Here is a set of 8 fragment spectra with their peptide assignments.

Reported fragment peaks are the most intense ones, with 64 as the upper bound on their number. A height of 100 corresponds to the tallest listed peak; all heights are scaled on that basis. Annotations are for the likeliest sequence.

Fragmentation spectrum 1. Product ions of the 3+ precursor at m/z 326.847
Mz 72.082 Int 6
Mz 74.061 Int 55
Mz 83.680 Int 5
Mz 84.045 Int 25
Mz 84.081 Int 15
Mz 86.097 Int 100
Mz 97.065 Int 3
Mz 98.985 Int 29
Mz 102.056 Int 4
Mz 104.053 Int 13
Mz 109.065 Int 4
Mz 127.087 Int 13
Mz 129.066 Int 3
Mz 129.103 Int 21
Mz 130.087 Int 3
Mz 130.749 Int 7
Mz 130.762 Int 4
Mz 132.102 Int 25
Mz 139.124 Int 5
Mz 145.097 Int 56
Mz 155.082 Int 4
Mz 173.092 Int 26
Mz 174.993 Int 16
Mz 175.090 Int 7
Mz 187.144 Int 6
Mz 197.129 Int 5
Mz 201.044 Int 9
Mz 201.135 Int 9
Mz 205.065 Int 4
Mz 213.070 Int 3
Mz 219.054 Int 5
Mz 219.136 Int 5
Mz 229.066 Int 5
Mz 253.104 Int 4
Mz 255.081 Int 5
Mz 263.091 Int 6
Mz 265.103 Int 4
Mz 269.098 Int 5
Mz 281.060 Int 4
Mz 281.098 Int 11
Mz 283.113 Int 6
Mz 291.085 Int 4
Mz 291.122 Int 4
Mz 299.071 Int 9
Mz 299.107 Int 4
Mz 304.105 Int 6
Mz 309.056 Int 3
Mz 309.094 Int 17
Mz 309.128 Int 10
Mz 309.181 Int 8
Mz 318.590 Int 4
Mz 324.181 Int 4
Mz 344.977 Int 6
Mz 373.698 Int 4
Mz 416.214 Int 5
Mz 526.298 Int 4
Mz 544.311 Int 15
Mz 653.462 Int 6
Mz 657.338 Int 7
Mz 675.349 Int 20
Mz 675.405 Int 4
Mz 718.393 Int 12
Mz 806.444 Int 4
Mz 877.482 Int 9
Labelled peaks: [(132.10, "y1"), (675.41, "y6"), (806.44, "y7"), (877.48, "y8"), (173.09, "b2"), (373.70, "b7^2"), (155.08, "b2-H2O"), (74.06, "a1"), (145.10, "a2"), (416.21, "int. KGET"), (84.05, "immonium E-H2O"), (84.08, "immonium K-NH3"), (86.10, "immonium L/I"), (102.06, "immonium E"), (104.05, "immonium M")]
Sequence: TAMKKGETL
ID confidence: 0.99
Chemical formula: C41H75N11O14S | Share of listed intensity explained: 49% | Cleavages seen: 5 of 8 | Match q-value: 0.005 | Protein match: Nucleolar RNA helicase 2 (DDX21, Q9NR30) | Residues: 15-23

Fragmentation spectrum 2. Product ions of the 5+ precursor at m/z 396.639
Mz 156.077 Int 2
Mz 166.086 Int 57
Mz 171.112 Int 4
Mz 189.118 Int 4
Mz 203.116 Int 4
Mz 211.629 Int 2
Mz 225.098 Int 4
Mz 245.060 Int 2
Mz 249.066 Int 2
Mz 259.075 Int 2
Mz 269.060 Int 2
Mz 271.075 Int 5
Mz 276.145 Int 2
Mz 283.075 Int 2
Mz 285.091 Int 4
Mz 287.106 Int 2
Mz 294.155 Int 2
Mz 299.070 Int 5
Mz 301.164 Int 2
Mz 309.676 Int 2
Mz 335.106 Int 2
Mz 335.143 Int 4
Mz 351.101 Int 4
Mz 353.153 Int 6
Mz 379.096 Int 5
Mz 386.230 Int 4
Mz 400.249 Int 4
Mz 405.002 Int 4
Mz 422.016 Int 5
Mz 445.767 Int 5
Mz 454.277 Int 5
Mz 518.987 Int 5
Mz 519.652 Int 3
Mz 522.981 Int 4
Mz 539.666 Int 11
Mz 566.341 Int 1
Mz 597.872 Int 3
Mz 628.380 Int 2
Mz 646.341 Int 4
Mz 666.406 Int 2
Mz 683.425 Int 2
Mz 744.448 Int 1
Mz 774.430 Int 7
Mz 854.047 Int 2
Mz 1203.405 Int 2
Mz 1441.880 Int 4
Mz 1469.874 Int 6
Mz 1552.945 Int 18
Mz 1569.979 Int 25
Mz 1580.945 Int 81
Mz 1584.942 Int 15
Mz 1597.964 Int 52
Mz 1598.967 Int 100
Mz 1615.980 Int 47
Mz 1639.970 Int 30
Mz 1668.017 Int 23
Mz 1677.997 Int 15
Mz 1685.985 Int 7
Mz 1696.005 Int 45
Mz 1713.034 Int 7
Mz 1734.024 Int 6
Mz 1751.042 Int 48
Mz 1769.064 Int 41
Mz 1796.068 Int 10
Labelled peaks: [(166.09, "y1"), (211.63, "b4^2"), (646.34, "b6"), (774.43, "b7"), (1615.98, "b14"), (1713.03, "b15"), (203.12, "b4-NH3^2"), (1597.96, "b14-H2O"), (1598.97, "b14-NH3"), (1696.01, "b15-NH3"), (1796.07, "b16-H2O"), (225.10, "int. HS"), (294.16, "int. GVH")]
Sequence: KGVHSHKKKKIRTSPTF
ID confidence: 0.90
Chemical formula: C89H151N29O22 | Share of listed intensity explained: 43% | Cleavages seen: 6 of 16 | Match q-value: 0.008 | Protein match: Large ribosomal subunit protein uL23 (RPL23A, P62750) | Residues: 30-46

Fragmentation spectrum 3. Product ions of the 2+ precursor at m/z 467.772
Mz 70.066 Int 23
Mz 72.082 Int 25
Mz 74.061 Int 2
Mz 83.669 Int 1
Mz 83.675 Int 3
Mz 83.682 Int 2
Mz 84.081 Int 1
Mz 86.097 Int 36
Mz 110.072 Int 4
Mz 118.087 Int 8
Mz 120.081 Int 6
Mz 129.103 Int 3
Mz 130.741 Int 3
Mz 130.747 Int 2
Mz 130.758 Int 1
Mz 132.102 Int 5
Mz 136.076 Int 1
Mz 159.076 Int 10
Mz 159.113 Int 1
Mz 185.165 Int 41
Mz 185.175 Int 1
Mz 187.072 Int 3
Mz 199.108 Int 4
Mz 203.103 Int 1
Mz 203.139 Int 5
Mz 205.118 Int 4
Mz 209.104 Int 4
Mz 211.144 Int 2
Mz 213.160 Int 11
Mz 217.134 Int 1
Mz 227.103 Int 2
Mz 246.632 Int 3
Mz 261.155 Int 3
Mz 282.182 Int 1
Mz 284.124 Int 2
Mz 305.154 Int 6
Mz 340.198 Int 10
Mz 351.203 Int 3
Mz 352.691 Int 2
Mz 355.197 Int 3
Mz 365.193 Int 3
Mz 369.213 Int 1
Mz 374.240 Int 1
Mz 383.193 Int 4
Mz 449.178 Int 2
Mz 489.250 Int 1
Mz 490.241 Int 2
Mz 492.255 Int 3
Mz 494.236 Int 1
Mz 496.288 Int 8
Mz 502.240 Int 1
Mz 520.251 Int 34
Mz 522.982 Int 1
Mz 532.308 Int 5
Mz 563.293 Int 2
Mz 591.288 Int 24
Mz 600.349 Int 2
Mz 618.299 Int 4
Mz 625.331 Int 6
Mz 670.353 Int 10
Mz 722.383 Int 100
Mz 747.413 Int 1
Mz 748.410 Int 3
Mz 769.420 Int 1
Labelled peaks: [(132.10, "y1"), (203.14, "y2"), (340.20, "y3"), (496.29, "y5"), (625.33, "y6"), (722.38, "y7"), (213.16, "b2"), (352.69, "y7-H2O^2"), (185.17, "a2"), (159.08, "int. EG-CO"), (187.07, "int. EG"), (199.11, "int. PE-CO"), (209.10, "int. HA"), (227.10, "int. PE"), (284.12, "int. PEG"), (365.19, "int. GVHA"), (383.19, "int. VPEG"), (520.25, "int. PEGVH"), (591.29, "int. PEGVHA"), (70.07, "immonium P"), (72.08, "immonium V"), (86.10, "immonium L/I"), (110.07, "immonium H")]
Sequence: IVPEGVHAL
ID confidence: 0.99
Chemical formula: C43H71N11O12 | Share of listed intensity explained: 78% | Cleavages seen: 6 of 8 | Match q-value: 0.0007 | Protein match: Zinc transporter ZIP9 (SLC39A9, Q9NUM3) | Residues: 54-62

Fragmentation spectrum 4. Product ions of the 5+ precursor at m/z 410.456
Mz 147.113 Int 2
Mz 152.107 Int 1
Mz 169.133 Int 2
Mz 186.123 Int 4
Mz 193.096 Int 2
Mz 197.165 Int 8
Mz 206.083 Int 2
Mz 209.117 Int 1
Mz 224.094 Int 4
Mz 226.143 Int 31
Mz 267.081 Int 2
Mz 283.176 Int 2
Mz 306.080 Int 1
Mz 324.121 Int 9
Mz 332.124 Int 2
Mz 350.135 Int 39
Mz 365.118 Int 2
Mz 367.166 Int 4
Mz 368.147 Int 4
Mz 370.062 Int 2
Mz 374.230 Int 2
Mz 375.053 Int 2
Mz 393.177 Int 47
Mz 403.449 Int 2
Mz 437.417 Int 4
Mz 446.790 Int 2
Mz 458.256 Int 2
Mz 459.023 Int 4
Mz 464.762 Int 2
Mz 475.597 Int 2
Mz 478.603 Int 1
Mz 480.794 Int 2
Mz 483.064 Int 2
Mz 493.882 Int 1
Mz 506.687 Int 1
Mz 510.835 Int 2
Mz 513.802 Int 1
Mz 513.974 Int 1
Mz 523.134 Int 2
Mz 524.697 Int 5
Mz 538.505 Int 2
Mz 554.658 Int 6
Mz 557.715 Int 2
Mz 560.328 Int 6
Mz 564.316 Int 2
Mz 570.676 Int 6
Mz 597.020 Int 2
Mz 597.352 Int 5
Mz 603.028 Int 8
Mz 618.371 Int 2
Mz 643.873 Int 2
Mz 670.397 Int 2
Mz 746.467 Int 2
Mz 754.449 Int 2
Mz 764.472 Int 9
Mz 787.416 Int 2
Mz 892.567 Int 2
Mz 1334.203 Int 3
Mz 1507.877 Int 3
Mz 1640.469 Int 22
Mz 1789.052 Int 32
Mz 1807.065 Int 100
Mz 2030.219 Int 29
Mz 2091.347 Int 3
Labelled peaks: [(147.11, "y1"), (764.47, "y6"), (892.57, "y7"), (446.79, "y7^2"), (510.84, "y8^2"), (670.40, "y11^2"), (570.68, "y15^3"), (1807.07, "y16"), (603.03, "y16^3"), (746.47, "y6-H2O"), (374.23, "y6-NH3^2"), (618.37, "y10-NH3^2"), (1507.88, "y13-NH3"), (754.45, "y13-NH3^2"), (1789.05, "y16-H2O"), (283.18, "int. PGK")]
Sequence: KLPGKGKSTMKKSFRVKK
ID confidence: 0.90
Chemical formula: C92H166N28O22S | Share of listed intensity explained: 38% | Cleavages seen: 7 of 17 | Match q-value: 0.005 | Protein match: Heterochromatin protein 1-binding protein 3 (HP1BP3, Q5SSJ5) | Residues: 536-553

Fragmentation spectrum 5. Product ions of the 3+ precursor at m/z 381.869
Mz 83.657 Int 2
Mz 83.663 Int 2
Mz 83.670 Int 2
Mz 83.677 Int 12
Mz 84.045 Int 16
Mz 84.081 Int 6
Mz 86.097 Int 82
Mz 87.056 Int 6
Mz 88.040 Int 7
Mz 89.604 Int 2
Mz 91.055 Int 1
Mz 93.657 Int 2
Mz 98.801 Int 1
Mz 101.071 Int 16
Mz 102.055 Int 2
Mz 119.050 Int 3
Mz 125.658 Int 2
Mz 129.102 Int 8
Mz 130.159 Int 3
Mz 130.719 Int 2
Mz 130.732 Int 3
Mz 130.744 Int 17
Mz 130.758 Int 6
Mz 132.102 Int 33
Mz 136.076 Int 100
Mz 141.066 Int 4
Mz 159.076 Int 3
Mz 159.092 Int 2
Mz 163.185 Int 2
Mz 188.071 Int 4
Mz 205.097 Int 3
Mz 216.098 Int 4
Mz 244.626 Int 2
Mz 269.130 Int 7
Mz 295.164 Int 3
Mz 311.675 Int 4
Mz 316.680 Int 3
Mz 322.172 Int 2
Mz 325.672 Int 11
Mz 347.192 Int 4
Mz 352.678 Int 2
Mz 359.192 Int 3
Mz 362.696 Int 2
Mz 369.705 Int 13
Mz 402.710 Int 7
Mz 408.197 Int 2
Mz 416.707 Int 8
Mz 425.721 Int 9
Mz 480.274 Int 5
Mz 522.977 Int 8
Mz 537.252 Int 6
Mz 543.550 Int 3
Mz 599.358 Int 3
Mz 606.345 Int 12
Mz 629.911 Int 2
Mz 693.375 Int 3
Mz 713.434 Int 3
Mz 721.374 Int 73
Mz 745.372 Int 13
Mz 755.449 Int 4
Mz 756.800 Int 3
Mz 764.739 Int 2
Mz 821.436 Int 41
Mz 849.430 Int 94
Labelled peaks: [(132.10, "y1"), (295.16, "y2"), (537.25, "b4"), (269.13, "b4^2"), (325.67, "b5^2"), (721.37, "b6"), (849.43, "b7"), (352.68, "b6-NH3^2"), (416.71, "b7-NH3^2"), (87.06, "a1"), (216.10, "a2"), (693.38, "a6"), (821.44, "a7"), (84.05, "immonium E-H2O"), (86.10, "immonium L/I"), (101.07, "immonium Q"), (102.06, "immonium E"), (136.08, "immonium Y")]
Sequence: NEHRIAQYL
ID confidence: 0.95
Chemical formula: C50H78N16O15 | Share of listed intensity explained: 71% | Cleavages seen: 5 of 8 | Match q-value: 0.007 | Protein match: Cathepsin W (CTSW, P56202) | Residues: 246-254

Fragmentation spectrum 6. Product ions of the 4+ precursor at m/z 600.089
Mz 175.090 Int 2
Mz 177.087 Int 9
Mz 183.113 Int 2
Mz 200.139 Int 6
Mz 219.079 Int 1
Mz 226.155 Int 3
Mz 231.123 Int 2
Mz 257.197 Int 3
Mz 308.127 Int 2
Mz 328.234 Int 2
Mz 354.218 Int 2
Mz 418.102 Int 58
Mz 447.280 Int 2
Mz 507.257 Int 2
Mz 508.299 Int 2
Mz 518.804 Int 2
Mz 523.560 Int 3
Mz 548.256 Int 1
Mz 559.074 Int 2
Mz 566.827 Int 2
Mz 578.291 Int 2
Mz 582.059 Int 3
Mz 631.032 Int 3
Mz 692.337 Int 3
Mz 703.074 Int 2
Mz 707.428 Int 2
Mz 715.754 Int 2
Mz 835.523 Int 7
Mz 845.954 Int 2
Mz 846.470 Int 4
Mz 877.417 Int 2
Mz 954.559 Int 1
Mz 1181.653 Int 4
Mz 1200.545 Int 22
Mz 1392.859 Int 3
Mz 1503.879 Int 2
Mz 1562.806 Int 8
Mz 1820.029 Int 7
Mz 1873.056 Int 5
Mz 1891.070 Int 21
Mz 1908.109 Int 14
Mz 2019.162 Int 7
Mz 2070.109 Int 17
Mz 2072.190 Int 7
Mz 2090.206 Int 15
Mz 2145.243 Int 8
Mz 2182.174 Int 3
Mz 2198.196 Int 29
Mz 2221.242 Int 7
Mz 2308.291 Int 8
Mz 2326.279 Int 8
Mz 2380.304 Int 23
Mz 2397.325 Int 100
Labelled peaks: [(177.09, "y2"), (308.13, "y3"), (507.26, "y5"), (578.29, "y6"), (692.34, "y7"), (877.42, "y9"), (1562.81, "y15"), (845.95, "y16^2"), (2070.11, "y19"), (2198.20, "y20"), (2326.28, "y21"), (200.14, "b2"), (328.23, "b3"), (707.43, "b6"), (354.22, "b6^2"), (835.52, "b7"), (1392.86, "b12"), (1820.03, "b16"), (1891.07, "b17"), (631.03, "b17^3"), (2019.16, "b18"), (2090.21, "b19"), (2221.24, "b20"), (2308.29, "b21"), (183.11, "b2-NH3"), (447.28, "b4-H2O"), (1503.88, "b13-NH3"), (1873.06, "b17-H2O"), (2072.19, "b19-H2O"), (2397.33, "prec"), (219.08, "int. MS"), (257.20, "int. KK"), (508.30, "int. KKHN")]
Sequence: AKKHNKKGLKKMQANNAKAMSA
ID confidence: 0.99
Chemical formula: C101H181N35O28S2 | Share of listed intensity explained: 65% | Cleavages seen: 14 of 21 | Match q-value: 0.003 | Protein match: Large ribosomal subunit protein eL29 (RPL29, P47914) | Residues: 46-67

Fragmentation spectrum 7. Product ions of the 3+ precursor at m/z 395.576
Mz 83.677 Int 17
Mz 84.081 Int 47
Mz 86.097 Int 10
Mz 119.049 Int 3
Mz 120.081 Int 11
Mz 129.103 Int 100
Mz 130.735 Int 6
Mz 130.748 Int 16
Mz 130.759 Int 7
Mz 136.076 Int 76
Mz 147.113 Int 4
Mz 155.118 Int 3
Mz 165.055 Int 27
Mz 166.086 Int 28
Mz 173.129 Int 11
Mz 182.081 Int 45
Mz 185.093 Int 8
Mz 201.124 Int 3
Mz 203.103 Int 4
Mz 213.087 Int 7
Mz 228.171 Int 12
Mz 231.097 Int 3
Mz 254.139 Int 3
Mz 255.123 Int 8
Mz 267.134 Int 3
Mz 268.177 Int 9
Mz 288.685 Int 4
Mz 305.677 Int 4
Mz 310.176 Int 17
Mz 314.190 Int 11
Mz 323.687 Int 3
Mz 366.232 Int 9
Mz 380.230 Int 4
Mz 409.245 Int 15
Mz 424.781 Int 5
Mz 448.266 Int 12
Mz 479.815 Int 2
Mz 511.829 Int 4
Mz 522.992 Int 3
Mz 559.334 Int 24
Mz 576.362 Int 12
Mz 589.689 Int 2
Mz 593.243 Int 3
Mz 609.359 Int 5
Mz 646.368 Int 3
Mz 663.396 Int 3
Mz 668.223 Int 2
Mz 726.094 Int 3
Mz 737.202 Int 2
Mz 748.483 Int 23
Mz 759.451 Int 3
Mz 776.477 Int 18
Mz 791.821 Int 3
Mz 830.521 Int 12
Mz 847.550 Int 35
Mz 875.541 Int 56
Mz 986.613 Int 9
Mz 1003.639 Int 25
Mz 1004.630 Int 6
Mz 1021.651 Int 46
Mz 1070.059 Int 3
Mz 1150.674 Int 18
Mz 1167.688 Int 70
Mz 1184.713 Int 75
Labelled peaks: [(182.08, "y1"), (310.18, "y2"), (409.25, "y3"), (609.36, "y5"), (448.27, "b3"), (576.36, "b4"), (288.69, "b4^2"), (663.40, "b5"), (776.48, "b6"), (875.54, "b7"), (1003.64, "b8"), (268.18, "b2-NH3"), (559.33, "b4-NH3"), (646.37, "b5-NH3"), (323.69, "b5-NH3^2"), (759.45, "b6-NH3"), (380.23, "b6-NH3^2"), (986.61, "b8-NH3"), (748.48, "a6"), (847.55, "a7"), (1184.71, "prec"), (84.08, "immonium K-NH3"), (86.10, "immonium L/I"), (136.08, "immonium Y")]
Sequence: KRYKSIVKY
ID confidence: 0.99
Chemical formula: C56H93N15O13 | Share of listed intensity explained: 52% | Cleavages seen: 6 of 8 | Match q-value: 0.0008 | Protein match: Farnesyl pyrophosphate synthase (FDPS, P14324) | Residues: 257-265

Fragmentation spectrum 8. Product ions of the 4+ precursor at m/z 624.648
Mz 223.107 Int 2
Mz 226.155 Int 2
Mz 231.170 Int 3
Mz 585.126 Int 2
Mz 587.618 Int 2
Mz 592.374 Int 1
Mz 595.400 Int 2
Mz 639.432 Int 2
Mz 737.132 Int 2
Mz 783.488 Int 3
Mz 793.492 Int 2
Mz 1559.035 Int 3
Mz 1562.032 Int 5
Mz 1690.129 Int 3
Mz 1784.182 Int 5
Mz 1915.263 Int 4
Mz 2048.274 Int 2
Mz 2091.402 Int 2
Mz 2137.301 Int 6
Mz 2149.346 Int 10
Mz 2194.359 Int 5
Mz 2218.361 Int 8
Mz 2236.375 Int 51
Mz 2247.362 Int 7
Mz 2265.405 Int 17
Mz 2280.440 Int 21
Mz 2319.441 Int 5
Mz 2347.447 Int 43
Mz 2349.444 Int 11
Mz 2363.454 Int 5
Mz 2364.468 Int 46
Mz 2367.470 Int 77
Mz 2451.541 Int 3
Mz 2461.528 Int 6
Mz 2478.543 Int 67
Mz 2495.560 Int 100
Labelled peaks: [(231.17, "y2"), (1562.03, "y13"), (1690.13, "y14"), (1915.26, "y16"), (2280.44, "y19"), (2367.47, "y20"), (2194.36, "b18"), (2265.41, "b19"), (2364.47, "b20"), (2349.44, "y20-H2O"), (2347.45, "b20-NH3"), (2495.56, "prec"), (226.16, "int. PK")]
Sequence: KSYTTPKKNKHKRKKVKLAVL
ID confidence: 0.90
Chemical formula: C114H203N35O27 | Share of listed intensity explained: 63% | Cleavages seen: 8 of 20 | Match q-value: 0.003 | Protein match: Ubiquitin-ribosomal protein eS31 fusion protein (RPS27A, P62979) | Residues: 83-103

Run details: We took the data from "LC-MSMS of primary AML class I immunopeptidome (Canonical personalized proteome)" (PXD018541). Organism(s): Homo sapiens. The study sought tumor-specific antigens for an anti-leukemia vaccine by deep profiling of MHC class I-presented peptides from primary acute myeloid leukemia samples of 19 patients. Immunopeptidomes were searched against personalized canonical proteomes derived from each patient's RNA sequencing. One patient sample was expanded as a xenograft tumor in immunodeficient mice. Protease digestion: not performed. The spectra were recorded on Q Exactive HF.